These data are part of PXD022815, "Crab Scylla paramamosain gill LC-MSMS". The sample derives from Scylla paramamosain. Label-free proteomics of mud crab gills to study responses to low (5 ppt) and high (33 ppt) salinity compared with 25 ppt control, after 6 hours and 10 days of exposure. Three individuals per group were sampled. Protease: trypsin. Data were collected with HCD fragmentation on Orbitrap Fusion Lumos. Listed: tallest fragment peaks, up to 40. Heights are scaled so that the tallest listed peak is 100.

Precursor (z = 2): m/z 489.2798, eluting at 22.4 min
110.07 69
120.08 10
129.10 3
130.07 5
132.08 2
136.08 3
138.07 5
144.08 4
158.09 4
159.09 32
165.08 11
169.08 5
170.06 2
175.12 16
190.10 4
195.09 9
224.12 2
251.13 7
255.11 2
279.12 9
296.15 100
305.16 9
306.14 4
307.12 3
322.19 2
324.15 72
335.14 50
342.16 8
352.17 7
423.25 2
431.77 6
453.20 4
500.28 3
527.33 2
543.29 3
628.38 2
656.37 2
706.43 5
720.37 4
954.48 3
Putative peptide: DRGTLIFR [highly likely]
PTMs: none
Elemental formula: C43H72N14O12
Precursor error: -0.4 ppm
Bonds covered: 5 of 7
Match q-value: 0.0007
Protein: formyltetrahydrofolate dehydrogenase (O3P69_018098, A0AAW0THQ8)
Protein positions: 535-542
Species: Scylla paramamosain
Observed mass: 976.545 Da
Matched peaks: 175.12 = y1, 322.19 = y2, 706.43 = y6, 431.77 = y7++, 543.29 = b5, 656.37 = b6, 158.09 = y1-NH3, 305.16 = y2-NH3, 423.25 = y7-NH3++, 255.11 = b2-NH3, 628.38 = a6, 120.08 = Imm-F